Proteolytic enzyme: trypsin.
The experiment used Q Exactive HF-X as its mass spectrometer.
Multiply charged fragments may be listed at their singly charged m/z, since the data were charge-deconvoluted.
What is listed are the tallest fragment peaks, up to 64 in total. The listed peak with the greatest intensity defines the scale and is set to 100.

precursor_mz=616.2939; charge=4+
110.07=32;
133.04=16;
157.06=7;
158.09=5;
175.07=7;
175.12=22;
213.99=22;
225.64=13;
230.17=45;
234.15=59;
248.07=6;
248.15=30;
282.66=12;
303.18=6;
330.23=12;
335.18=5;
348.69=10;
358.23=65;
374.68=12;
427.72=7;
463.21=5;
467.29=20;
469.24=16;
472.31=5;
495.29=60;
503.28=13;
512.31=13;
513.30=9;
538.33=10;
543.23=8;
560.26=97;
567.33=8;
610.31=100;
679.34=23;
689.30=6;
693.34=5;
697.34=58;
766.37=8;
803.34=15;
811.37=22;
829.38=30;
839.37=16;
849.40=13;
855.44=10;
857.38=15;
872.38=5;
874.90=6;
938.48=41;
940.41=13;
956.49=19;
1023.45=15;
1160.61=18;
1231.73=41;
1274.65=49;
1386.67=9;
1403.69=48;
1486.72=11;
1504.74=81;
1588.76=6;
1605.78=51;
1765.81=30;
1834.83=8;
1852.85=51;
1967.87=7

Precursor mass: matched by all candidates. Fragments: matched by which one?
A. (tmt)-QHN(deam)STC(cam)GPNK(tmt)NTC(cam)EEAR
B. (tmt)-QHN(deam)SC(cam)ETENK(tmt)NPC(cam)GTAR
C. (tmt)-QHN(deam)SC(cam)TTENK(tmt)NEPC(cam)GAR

Option C. Matched b and y fragment ions: 10 for A, 11 for B and 20 for C.

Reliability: confident, 99%
Ion assignments: 110.07: imm. H, 133.04: imm. C(cam), 158.09: y1-NH3, 175.12: y1, 230.17: tag ion, 248.07: internal SC(cam), 248.15: b2++, 303.18: y3, 330.23: a1, 358.23: b1, 463.21: y4, 467.29: a2, 472.31: internal NK(tmt), 495.29: b2, 543.23: y5-NH3, 560.26: y5, 610.31: b3, 679.34: b4-H2O, 689.30: y6, 693.34: y10-H2O++, 697.34: b4, 803.34: y7, 829.38: a5, 839.37: b5-H2O, 857.38: b5, 874.90: y13-NH3++, 940.41: b6-H2O, 1160.61: y8, 1274.65: y9, 1386.67: y10-NH3, 1403.69: y10, 1486.72: y11-H2O, 1504.74: y11, 1588.76: y12-NH3, 1605.78: y12, 1765.81: y13, 1834.83: y14-H2O, 1852.85: y14, 1967.87: y15